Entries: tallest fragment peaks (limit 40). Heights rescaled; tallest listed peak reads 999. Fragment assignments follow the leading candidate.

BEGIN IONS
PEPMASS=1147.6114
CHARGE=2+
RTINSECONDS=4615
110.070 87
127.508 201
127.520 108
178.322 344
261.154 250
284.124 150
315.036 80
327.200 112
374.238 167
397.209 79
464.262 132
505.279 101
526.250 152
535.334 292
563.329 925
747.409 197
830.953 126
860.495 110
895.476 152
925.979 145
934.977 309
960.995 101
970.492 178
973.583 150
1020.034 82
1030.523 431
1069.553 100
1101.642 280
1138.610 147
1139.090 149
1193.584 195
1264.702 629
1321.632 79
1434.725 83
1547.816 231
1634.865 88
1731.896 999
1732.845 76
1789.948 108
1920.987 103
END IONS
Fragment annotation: 261.15 [y(2)]; 374.24 [y(3)]; 505.28 [y(4)]; 1030.52 [y(9)]; 1193.58 [y(10)]; 1321.63 [y(11)]; 1434.73 [y(12)]; 1731.90 [y(15)]; 934.98 [y(16)++]; 970.49 [y(17)++]; 1020.03 [y(18)++]; 1069.55 [y(19)++]; 563.33 [b(6)]; 747.41 [b(8)]; 860.50 [b(9)]; 973.58 [b(10)]; 1101.64 [b(11)]; 1264.70 [b(12)]; 1547.82 [b(15)]; 830.95 [b(16)++]; 1789.95 [b(17)]; 895.48 [b(17)++]; 1920.99 [b(18)]; 961.00 [b(18)++]; 925.98 [y(16)-H2O++]; 535.33 [a(6)]; 1138.61 [prec-H2O++]; 1139.09 [prec-NH3++]; 284.12 [int. PAD]; 327.20 [int. GVVA]; 397.21 [int. PADI]; 526.25 [int. PADIE]; 110.07 [imm(H)]
First choice: VGVVAHPSLLQYPADIEMLNK
P(correct): 99%
Modifications: none
Elemental formula: C104H168N26O30S
Theoretical neutral mass: 2293.2140 Da
Mass error: -2.5 ppm
Backbone bonds with an ion: 15 of 20
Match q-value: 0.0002
Neutral mass: 2293.208 Da
Order not fixed by the main ion series: V1-G2, P7-S8, P13-D15, N20-K21

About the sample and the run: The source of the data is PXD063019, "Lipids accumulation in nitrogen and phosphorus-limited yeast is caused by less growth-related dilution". Organisms in this study: Yarrowia lipolytica and Rhodotorula toruloides. The sample: strain: IFO0880; material: cells; method: label-free data-dependent acquisition, Orbitrap Fusion Lumos. The digest was prepared with trypsin. Ions fragmented via HCD.